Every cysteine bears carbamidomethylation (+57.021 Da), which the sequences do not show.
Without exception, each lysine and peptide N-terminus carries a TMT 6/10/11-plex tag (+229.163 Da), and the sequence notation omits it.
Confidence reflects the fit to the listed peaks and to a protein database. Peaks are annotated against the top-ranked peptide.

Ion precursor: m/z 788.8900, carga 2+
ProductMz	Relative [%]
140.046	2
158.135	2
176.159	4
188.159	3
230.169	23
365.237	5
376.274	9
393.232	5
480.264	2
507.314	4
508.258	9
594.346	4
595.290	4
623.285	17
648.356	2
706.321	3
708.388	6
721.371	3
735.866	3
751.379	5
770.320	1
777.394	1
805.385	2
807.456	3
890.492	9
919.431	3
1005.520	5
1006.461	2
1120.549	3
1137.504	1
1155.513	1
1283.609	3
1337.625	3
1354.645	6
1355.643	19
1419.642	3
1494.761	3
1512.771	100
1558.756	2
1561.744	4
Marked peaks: 376.274 is y1 | 507.314 is y2 | 594.346 is y3 | 708.388 is y4 | 807.456 is y5 | 393.232 is b1 | 508.258 is b2 | 623.285 is b3 | 770.320 is b4 | 890.492 is y6-CH4SO | 1005.520 is y7-CH4SO | 1120.549 is y8-CH4SO | 706.321 is b4-CH4SO | 805.385 is b5-CH4SO | 919.431 is b6-CH4SO | 1006.461 is b7-CH4SO | 1137.504 is b8-CH4SO | 365.237 is a1 | 480.264 is a2 | 595.290 is a3 | 230.169 is cleaved tag
Top candidate: YDDM[Oxidation]VNSMK [very strong]
PTMs: oxidation on M4
Molecular formula: C61[13C]8H111N13[15N]2O22S2
Monoisotopic mass: 1575.7679 Da
Precursor error: -1.5 ppm
Backbone bonds with an ion: 8 of 8
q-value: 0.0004
Source protein: 14-3-3 domain-containing protein (NEMVEDRAFT_v1g104509, A7S4S2)
Protein positions: 20-28
Measured neutral mass: 1575.765 Da
Stretches of unproven order: none

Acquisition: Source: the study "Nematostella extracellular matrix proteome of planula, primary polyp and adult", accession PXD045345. The sample was obtained from Nematostella vectensis. Conditions of this sample: material: decellularized mesoglea (extracellular matrix). Proteins were cut into peptides with trypsin. Analysis was carried out on Q Exactive.